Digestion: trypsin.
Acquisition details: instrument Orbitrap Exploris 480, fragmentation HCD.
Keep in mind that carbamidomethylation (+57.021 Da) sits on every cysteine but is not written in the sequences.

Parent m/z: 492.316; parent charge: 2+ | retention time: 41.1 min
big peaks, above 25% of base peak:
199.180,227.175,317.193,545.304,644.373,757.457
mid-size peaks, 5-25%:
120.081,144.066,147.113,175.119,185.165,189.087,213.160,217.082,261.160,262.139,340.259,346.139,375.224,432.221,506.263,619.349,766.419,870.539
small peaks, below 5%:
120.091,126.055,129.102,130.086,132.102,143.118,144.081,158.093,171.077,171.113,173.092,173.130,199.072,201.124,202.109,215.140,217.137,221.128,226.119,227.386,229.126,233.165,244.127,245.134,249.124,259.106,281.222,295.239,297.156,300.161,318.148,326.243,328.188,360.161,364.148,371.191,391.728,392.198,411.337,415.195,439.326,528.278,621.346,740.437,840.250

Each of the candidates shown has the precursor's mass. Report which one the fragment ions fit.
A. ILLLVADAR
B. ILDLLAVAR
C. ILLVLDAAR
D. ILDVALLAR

C = ILLVLDAAR. b and y ions matched in the spectrum: 7 for A, 4 for B, 10 for C and 4 for D.

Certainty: 0.99
Assignments: 175.119: y1 +R, 317.193: y3 +AA, 432.221: y4 +D, 545.304: y5 +L, 644.373: y6 +V, 757.457: y7 +L, 870.539: y8 +L, 227.175: b2 +IL, 340.259: b3 +L, 439.326: b4 +V, 158.093: y1-NH3, 415.195: y4-NH3, 528.278: y5-NH3, 740.437: y7-NH3, 199.180: a2, 185.165: internal LV-CO, 213.160: internal LV, 326.243: internal LLV, 328.188: internal VLD, 371.191: internal LDAA